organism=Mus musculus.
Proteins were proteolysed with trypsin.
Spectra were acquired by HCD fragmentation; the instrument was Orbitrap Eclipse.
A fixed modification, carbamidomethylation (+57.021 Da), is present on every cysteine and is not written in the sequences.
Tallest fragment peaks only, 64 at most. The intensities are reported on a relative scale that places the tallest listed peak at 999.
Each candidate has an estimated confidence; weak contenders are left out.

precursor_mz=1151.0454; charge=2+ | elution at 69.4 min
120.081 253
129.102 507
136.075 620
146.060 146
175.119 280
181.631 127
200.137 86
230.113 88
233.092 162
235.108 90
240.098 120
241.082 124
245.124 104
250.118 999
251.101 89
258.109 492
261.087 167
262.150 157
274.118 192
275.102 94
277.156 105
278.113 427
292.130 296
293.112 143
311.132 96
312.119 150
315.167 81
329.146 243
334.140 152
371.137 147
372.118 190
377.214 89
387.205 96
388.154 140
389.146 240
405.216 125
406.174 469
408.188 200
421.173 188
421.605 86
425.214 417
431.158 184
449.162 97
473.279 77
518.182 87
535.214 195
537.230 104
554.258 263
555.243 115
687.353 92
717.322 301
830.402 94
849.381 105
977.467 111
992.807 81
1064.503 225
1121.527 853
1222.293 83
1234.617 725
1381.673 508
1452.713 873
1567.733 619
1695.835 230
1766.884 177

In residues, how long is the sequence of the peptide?
Residues: 19.

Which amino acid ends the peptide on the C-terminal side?
That is arginine (R).

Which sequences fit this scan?
NYQEAKDAFLGSFLYEYSR [secure]

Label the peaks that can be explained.
y1 +R 175.119, y2 +S 262.150, y3 +Y 425.214, y4 +E 554.258, y5 +Y 717.322, y6 +L 830.402, y7 +F 977.467, y8 +S 1064.503, y9 +G 1121.527, y10 +L 1234.617, y11 +F 1381.673, y12 +A 1452.713, y13 +D 1567.733, y14 +K 1695.835, y15 +A 1766.884, b2 +NY 278.113, b3 +Q 406.174, b4 +E 535.214, b7 +AKD 849.381, y2-NH3 245.124, y3-NH3 408.188, y4-NH3 537.230, b2-NH3 261.087, b3-H2O 388.154, b3-NH3 389.146, b4-NH3 518.182, a2 250.118, AK internal 200.137, QE-CO internal 230.113, YS-H2O internal 233.092, SF internal 235.108, QE-H2O internal 240.098, YS internal 251.101, QE internal 258.109, YE-H2O internal 275.102, LY internal 277.156, YQ internal 292.130, YE internal 293.112, QEA-H2O internal 311.132, AKD internal 315.167, QEA internal 329.146, DAF internal 334.140, YQE internal 421.173, imm(F) 120.081, imm(Y) 136.075

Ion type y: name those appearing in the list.
y1, y2, y3, y4, y5, y6, y7, y8, y9, y10, y11, y12, y13, y14 and y15.